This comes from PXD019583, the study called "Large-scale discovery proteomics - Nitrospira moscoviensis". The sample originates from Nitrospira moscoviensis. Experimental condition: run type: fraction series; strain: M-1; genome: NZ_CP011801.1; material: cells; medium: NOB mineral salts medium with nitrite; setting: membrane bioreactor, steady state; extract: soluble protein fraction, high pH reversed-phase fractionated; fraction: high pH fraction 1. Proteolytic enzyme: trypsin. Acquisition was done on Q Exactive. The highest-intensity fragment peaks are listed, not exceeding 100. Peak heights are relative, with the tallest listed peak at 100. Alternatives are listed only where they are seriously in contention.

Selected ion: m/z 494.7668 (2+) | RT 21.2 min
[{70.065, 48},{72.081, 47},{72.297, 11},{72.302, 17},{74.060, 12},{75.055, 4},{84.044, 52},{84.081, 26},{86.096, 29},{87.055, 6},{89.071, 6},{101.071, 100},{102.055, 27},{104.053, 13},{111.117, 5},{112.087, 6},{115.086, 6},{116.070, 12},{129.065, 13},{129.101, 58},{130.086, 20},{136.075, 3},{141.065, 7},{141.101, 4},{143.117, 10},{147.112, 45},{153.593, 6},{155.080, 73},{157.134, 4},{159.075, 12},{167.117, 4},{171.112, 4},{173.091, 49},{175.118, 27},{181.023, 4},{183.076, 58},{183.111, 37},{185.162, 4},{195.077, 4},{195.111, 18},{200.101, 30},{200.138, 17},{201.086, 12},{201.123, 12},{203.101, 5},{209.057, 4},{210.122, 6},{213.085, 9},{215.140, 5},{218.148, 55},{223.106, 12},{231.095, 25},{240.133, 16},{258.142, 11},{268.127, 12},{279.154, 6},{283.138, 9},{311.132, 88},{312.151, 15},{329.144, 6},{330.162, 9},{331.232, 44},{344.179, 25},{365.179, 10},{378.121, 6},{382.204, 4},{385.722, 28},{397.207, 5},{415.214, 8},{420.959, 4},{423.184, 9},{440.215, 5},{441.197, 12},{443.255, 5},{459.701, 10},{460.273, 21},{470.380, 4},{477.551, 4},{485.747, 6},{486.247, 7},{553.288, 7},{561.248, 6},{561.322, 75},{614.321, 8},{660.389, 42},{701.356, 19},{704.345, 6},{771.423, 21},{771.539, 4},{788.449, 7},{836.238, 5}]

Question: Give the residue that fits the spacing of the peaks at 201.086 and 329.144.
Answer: Gap 128.058: glutamine (Q), residue mass 128.059.

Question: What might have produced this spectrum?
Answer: EAQVTELAK
Assignment confidence: very high

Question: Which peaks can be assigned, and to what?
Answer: 72.08 = V immonium, 74.06 = T immonium, 84.04 = E-18 immonium, 84.08 = K-17 immonium, 86.10 = L/I immonium, 101.07 = Q immonium, 102.06 = a1, 129.10 = y1-18, 130.09 = y1-17, 147.11 = y1, 173.09 = a2, 183.08 = b2-18, 200.10 = int(AQ), 200.14 = y2-18, 201.09 = b2, 201.12 = y2-17, 203.10 = int(TE-28), 213.09 = int(TE-18), 218.15 = y2, 231.10 = int(TE), 311.13 = b3-18, 312.15 = int(VTE-18), 329.14 = b3, 330.16 = int(VTE), 331.23 = y3, 344.18 = int(TEL), 385.72 = y7-18(2+), 415.21 = int(TELA), 460.27 = y4, 561.32 = y5, 660.39 = y6, 771.42 = y7-17, 788.45 = y7

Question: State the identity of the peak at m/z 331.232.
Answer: m/z: 331.232 | Ion: y3 | Description: the last 3 residues (LAK), charge 1+

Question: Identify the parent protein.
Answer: Lipoprotein-releasing system, transmembrane protein LolC (lolC, A0A0K2GDK8), residues 124 to 132.